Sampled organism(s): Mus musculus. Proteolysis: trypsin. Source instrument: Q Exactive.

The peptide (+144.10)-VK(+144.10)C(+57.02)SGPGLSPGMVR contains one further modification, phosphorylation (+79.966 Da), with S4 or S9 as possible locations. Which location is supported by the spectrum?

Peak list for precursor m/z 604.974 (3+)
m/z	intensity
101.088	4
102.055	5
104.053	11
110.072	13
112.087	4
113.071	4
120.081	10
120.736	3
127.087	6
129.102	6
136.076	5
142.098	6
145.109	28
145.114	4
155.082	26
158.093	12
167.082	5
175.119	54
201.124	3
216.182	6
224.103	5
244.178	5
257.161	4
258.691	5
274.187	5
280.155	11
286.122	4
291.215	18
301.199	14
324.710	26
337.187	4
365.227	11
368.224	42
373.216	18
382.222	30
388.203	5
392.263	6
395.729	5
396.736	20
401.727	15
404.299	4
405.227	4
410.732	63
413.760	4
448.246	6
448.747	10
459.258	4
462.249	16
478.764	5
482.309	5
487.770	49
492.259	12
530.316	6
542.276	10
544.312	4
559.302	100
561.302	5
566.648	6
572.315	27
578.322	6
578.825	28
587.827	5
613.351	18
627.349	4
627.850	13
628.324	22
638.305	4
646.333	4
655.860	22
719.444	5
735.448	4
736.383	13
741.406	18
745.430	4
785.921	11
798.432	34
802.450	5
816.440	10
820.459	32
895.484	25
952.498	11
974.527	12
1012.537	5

With the modification at S9, the peptide reads (+144.10)-VK(+144.10)C(+57.02)SGPGLS(+79.97)PGMVR. Fits S9, not S4: b(5)++ at 410.732, b(7)++ at 487.770 and b(5)+ at 820.459.

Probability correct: 0.99
What each peak is:
- y(5)+, 559.302
- b(5)++, 410.732
- y(1)+, 175.119
- b(7)++, 487.770
- y(8)-H3PO4+, 798.432
- b(5)+, 820.459
- b(4)++, 382.222
- whole tag, 145.109
- b(9)-H3PO4++, 578.825
- parent-H3PO4+++, 572.315
- int GP, 155.082
- y(9)-H3PO4+, 895.484
- y(6)-H3PO4+, 628.324
- b(11)-H3PO4++, 655.860
- b(4)-H2O++, 373.216
- y(7)-H3PO4+, 741.406
- y(4)+, 462.249
- b(5)-H2O++, 401.727
- y(13)-H3PO4++, 736.383
- b(7)+, 974.527
- y(1)-NH3+, 158.093
- y(10)-H3PO4+, 952.498
- M immonium, 104.053
- y(5)++, 280.155
- y(5)-NH3+, 542.276
- y(9)-H3PO4++, 448.246
- a(1)+, 216.182
- int GP-CO, 127.087
- b(7)-H2O++, 478.764
- y(3)-NH3+, 388.203
- b(2)++, 258.691
- y(2)+, 274.187
- b(1)+, 244.178
- b(5)-H2O+, 802.450
- b(10)-H3PO4++, 627.349
- b(4)-H2O+, 745.430
- y(3)+, 405.227
- R-NH3 immonium, 112.087
- y(2)-NH3+, 257.161
- int PGM, 286.122
- b(6)++, 459.258
- b(8)++, 544.312